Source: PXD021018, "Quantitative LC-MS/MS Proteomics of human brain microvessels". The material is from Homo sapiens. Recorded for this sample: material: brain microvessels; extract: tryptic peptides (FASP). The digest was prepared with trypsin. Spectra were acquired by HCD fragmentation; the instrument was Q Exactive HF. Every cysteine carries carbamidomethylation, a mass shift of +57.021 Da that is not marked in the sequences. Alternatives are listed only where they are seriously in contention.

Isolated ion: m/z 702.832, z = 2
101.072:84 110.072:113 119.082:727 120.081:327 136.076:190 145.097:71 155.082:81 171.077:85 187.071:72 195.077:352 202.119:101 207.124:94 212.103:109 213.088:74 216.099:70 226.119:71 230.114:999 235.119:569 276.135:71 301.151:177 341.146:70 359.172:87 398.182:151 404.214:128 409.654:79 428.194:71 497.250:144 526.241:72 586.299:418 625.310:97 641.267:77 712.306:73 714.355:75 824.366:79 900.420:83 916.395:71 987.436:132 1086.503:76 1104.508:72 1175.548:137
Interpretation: TQAGFADGAPHYVA, high
Chemical formula: C63H89N17O20
Calculated mass: 1403.6470 Da
Intensity explained: 65%
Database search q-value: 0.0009
From protein: Laminin subunit alpha-5 (LAMA5, O15230)
Protein's organism: Homo sapiens
Observed mass: 1403.649 Da
Peptide ends: one end was not made by the enzyme
Order not shown by the fragments: T1-Q2, G4-F5, A6-D7, G8-A9, P10-A14
Peak assignments:
- imm Q, 101.072
- imm H, 110.072
- imm F, 120.081
- imm Y, 136.076
- int(AD), 187.071
- a2+, 202.119
- int(PH-CO), 207.124
- b2-H2O+, 212.103
- b2-NH3+, 213.088
- int(GAP), 226.119
- b2+, 230.114
- int(PH), 235.119
- int(AGF), 276.135
- b3+, 301.151
- b4-NH3+, 341.146
- int(PHY), 398.182
- int(PHYV), 497.250
- y5+, 586.299
- y7+, 714.355
- y9+, 900.420
- y11-H2O+, 1086.503
- y11+, 1104.508
- y12+, 1175.548